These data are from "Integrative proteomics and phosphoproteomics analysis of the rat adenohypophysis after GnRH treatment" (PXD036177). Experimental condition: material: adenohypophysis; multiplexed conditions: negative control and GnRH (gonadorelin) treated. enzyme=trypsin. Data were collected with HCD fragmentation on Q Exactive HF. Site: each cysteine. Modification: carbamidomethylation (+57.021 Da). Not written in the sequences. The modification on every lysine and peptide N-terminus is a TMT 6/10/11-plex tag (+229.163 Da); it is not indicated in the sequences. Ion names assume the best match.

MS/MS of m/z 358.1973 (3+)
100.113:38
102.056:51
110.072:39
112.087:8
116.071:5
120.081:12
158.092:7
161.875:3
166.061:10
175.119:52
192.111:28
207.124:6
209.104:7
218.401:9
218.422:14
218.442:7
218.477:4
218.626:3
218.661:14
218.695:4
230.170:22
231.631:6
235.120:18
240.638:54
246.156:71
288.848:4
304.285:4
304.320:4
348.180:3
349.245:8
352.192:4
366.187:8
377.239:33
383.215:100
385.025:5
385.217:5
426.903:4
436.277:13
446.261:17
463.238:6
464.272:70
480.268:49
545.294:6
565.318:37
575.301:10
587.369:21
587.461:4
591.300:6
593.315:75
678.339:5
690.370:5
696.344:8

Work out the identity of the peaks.
383.22 y3, 593.32 b3, 246.16 y2, 464.27 b2, 240.64 y4(2+), 175.12 y1, 102.06 imm E, 480.27 y4, 110.07 imm H, 565.32 a3, 377.24 b1, 192.11 y3(2+), 230.17 intact tag, 235.12 PH internal, 446.26 b2-H2O, 436.28 a2, 120.08 imm F, 575.30 b3-H2O, 349.25 a1, 366.19 y3-NH3, 112.09 imm R-NH3, 696.34 y6, 158.09 y1-NH3, 209.10 HA internal, 207.12 PH-CO internal, 463.24 y4-NH3, 591.30 y5-H2O, 690.37 b4, 678.34 y6-H2O, 352.19 p-H2O(3+)

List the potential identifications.
FSEPHAR, firm, 99%

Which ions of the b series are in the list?
b1, b2, b3 and b4.

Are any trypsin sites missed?
No site was missed.

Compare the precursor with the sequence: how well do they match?
Referenced to the computed m/z of 358.1961, the error is +3.4 ppm.

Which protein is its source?
cAMP-dependent protein kinase catalytic subunit alpha (Prkaca, P27791), residues 139 to 145 (not unique: other genes encoding it, 1).